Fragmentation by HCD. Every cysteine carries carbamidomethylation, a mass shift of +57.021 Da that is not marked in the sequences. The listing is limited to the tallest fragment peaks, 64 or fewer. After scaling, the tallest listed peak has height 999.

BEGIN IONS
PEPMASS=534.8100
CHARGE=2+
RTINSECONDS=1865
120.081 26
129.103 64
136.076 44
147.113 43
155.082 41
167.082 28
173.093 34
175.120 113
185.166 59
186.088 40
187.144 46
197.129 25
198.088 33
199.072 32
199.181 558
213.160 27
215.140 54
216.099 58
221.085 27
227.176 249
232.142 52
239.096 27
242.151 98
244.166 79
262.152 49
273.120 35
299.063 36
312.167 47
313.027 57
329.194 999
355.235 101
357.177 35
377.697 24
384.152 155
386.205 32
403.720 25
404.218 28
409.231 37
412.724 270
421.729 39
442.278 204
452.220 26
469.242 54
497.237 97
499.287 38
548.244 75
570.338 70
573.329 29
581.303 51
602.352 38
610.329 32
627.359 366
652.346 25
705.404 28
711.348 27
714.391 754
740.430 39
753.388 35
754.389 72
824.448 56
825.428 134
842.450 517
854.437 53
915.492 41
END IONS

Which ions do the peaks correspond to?
175.120	y1 +R
232.142	y2 +G
329.194	y3 +P
442.278	y4 +I
570.338	y5 +Q
714.391	y7 +SG
842.450	y8 +Q
421.729	y8(2+)
227.176	b2 +LL
355.235	b3 +Q
499.287	b5 +SG
740.430	b7 +QI
312.167	y3-NH3
824.448	y8-H2O
825.428	y8-NH3
412.724	y8-H2O(2+)
199.181	a2
155.082	PG internal
186.088	GQ internal
198.088	QS-H2O internal
216.099	QS internal
242.151	LQ internal
273.120	QSG internal
386.205	LQSG internal

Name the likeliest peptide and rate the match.
* LLQSGQIPGR (90%)

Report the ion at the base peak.
The identity of the m/z 329.194 peak is y3: the last 3 residues (PGR), charge 1+.